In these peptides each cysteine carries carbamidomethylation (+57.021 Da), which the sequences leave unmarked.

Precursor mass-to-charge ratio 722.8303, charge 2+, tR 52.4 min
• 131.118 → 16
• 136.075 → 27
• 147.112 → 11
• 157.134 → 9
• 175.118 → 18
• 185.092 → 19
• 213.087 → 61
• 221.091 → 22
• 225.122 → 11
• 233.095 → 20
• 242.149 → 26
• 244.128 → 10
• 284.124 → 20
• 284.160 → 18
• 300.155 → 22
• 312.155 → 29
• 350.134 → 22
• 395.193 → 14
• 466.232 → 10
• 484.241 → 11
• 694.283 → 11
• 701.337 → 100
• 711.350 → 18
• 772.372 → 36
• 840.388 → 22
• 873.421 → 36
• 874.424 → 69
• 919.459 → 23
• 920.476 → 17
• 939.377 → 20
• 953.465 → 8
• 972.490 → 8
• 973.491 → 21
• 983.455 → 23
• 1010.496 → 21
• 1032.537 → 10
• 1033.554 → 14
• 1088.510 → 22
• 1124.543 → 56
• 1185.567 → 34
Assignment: EMPDVTAPGAWDR (0.90)
Theoretical neutral mass: 1443.6453 Da; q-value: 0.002; Neutral mass: 1443.646 Da; Termini: one end was not made by the enzyme; Stretches of unproven order: E1-D4, P8-D12
Matched peaks: 175.118 [y1], 701.337 [y6], 772.372 [y7], 873.421 [y8], 972.490 [y9], 233.095 [a2], 312.155 [int(PDV)], 484.241 [int(PDVTA)]

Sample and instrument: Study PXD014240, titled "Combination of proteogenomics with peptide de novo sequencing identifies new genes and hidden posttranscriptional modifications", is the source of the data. The sample was sourced from Sordaria macrospora. Recorded for this sample: strain: R19027 (wild type); genotype: wild type; genome: PRJNA391581; material: mycelium; time: 7 days; medium: BMM liquid medium; method: trypsin digestion, pH 8. Digestion: trypsin.